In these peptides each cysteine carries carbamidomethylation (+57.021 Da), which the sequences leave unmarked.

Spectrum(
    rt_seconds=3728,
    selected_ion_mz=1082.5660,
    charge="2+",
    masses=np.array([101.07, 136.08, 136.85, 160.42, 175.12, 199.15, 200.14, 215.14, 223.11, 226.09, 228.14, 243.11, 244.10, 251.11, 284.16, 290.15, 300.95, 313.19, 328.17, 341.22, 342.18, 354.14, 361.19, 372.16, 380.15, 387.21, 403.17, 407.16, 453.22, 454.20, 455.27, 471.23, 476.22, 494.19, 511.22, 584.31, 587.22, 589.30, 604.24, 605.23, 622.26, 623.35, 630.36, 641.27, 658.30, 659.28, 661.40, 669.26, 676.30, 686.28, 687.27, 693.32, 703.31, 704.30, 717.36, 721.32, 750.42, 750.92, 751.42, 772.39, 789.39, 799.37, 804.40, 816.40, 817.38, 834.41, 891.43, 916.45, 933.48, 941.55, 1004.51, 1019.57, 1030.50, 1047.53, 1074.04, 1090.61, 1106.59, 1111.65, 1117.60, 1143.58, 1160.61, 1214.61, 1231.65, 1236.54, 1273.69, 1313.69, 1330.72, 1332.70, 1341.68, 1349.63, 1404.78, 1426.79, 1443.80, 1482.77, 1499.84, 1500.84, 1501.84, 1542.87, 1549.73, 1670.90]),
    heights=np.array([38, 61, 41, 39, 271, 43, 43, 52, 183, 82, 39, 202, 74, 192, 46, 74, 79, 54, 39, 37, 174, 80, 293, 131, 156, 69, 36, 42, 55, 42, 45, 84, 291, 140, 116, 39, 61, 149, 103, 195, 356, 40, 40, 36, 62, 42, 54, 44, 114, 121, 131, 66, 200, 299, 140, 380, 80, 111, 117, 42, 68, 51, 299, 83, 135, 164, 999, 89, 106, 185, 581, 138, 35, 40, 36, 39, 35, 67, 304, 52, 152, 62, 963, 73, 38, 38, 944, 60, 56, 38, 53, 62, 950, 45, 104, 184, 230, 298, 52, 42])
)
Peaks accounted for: {"101.07": "imm. Q", "136.08": "imm. Y", "175.12": "y1", "200.14": "int(QV-28)", "223.11": "a2", "226.09": "int(EN-18)", "228.14": "int(QV)", "243.11": "int(NQ)", "244.10": "int(EN)", "251.11": "b2", "290.15": "y2", "341.22": "int(QVI)", "342.18": "int(NQV)", "354.14": "int(ENQ-18)", "361.19": "y3", "372.16": "int(ENQ)", "380.15": "b3", "407.16": "int(YEN)", "455.27": "int(NQVI)", "471.23": "int(ENQV)", "476.22": "y4", "494.19": "b4", "589.30": "y5", "604.24": "b5-18", "605.23": "b5-17", "622.26": "b5", "703.31": "b6-18", "704.30": "b6-17", "717.36": "y6", "721.32": "b6", "804.40": "y7", "816.40": "b7-18", "817.38": "b7-17", "834.41": "b7", "891.43": "y8", "916.45": "b8-17", "933.48": "b8", "1004.51": "y9", "1030.50": "b9-17", "1047.53": "b9", "1117.60": "y10", "1143.58": "b10-17", "1160.61": "b10", "1214.61": "y11-17", "1231.65": "y11", "1273.69": "b11", "1313.69": "y12-17", "1330.72": "y12", "1443.80": "y13", "1542.87": "y14"}
Candidates, best first:
1) SYENQVIVNLISSQIDADR (99%)
PTMs: none; Chemical formula: C92H150N26O34; Monoisotopic mass: 2163.0808 Da; Mass error: +16.9 ppm; Intensity explained: 76%; Cleavages seen: 17 of 18; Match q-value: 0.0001; From protein: HD domain-containing protein (ywfO, A0A1D2L269); Position in protein: 157-175; Observed mass: 2163.117 Da; Residues whose order the peaks leave open: S1-Y2

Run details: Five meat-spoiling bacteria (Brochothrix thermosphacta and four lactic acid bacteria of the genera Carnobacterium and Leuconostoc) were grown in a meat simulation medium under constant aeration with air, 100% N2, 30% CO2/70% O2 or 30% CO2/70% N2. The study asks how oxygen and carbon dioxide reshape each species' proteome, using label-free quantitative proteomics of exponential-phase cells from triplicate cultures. Conditions of this sample: material: bacterial cells; medium: meat simulation medium; time: exponential growth phase. Protease used: trypsin. Instrument: Q Exactive HF-X; fragmentation: HCD.